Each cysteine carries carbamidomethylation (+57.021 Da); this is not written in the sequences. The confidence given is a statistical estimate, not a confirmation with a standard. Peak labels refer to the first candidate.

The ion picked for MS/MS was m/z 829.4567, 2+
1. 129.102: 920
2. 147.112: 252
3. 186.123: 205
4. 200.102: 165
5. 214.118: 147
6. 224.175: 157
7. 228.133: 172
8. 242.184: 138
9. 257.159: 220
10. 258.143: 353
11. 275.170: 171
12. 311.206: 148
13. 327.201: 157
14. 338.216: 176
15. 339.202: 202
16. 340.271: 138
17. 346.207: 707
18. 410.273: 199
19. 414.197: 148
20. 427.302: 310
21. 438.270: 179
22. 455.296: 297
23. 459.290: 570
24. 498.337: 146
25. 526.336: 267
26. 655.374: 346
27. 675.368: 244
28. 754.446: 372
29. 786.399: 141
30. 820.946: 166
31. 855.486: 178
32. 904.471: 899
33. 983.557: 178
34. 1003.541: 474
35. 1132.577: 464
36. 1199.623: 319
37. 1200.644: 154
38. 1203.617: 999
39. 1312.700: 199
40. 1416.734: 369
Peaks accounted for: 147.112 is y1 +K, 275.170 is y2 +Q, 346.207 is y3 +A, 459.290 is y4 +I, 675.368 is y6 +SE, 904.471 is y8 +TQ, 1003.541 is y9 +V, 1132.577 is y10 +E, 1203.617 is y11 +A, 1416.734 is y13 +NV, 242.184 is b2 +KL, 455.296 is b4 +NV, 526.336 is b5 +A, 655.374 is b6 +E, 754.446 is b7 +V, 855.486 is b8 +T, 983.557 is b9 +Q, 1199.623 is b11 +SE, 1312.700 is b12 +I, 129.102 is y1-18, 257.159 is y2-18, 258.143 is y2-17, 786.399 is y7-17, 224.175 is b2-18, 338.216 is b3-18, 339.202 is b3-17, 438.270 is b4-17, 427.302 is a4, 498.337 is a5, 820.946 is parent-17^2+, 186.123 is int. NV-28, 200.102 is int. AQ, 214.118 is int. NV, 228.133 is int. LN, 327.201 is int. LNV, 414.197 is int. NVAE
Best hit: KLNVAEVTQSEIAQK
Estimated confidence: 0.99
Other contenders: -
Mods: none
Elemental formula: C71H124N20O25
Calculated mass: 1656.9046 Da
Species: Homo sapiens
Measured neutral mass: 1656.899 Da
Stretches of unproven order: K1-L2, N3-V4, S10-E11

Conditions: The sample was sourced from Homo sapiens. Fragmentation = HCD.